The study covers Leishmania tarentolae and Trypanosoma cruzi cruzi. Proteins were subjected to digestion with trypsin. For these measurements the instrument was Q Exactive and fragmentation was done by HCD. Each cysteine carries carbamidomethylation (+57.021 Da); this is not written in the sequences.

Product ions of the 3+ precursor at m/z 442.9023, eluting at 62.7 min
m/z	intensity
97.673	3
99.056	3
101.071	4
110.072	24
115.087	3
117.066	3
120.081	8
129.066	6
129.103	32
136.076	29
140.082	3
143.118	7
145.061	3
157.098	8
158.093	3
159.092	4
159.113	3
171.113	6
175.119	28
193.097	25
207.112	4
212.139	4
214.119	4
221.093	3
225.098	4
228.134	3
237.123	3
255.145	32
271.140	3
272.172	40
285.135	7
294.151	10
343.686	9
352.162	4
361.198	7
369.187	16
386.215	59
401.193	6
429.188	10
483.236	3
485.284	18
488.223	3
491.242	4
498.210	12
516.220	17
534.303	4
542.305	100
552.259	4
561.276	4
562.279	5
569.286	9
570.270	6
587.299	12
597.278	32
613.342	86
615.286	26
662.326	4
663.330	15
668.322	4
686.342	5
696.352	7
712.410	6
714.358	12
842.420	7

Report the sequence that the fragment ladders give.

The precursor at m/z 442.9023 with charge 3+ has a neutral mass of 1325.685 Da.

Starting from water plus a proton (19.018), the y series reads from the C-terminus:
y1 175.119: +156.101 = R
y2 272.172: +97.053 = P
y3 386.215: +114.043 = N
y4 485.284: +99.069 = V
y5 542.305: +57.021 = G
y6 613.342: +71.037 = A
y7 712.410: +99.068 = V
Remaining mass between the last y ion and MH+: 614.28 = an unread stretch

Beginning at a proton (1.007), read the b ions from the N-terminus:
b2 145.061: +144.054 = a gap that could be G + S
b4 429.188: +284.127 = a gap that could be F + H
b5 516.220: +87.032 = S
b6 615.286: +99.066 = V
b7 714.358: +99.072 = V
b(n) 842.420: +128.062 = a gap that could be Q, or A + G

Combined: {144.054}{284.127}SVVAGVNPR. These steps give only the mass of each gap.

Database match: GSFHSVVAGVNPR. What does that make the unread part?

GS weighs 144.053, for the gap of 144.054.
FH weighs 284.127, for the gap of 284.127.
Whole peptide: calculated 1325.684 Da, measured 1325.685.

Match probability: 0.99
What each peak is: 101.071 internal AG-CO, 110.072 imm(H), 117.066 a2, 120.081 imm(F), 129.066 internal AG, 129.103 internal GV-CO, 143.118 internal VA-CO, 145.061 b2, 157.098 internal GV, 158.093 y1-NH3, 171.113 internal VA, 175.119 y1, 214.119 internal VN, 225.098 internal HS, 228.134 internal VAG, 255.145 y2-NH3, 271.140 internal GVN, 272.172 y2, 285.135 internal FH, 369.187 y3-NH3, 386.215 y3, 401.193 a4, 429.188 b4, 485.284 y4, 488.223 a5, 498.210 b5-H2O, 516.220 b5, 542.305 y5, 597.278 b6-H2O, 613.342 y6, 615.286 b6, 696.352 b7-H2O, 712.410 y7, 714.358 b7, 842.420 b9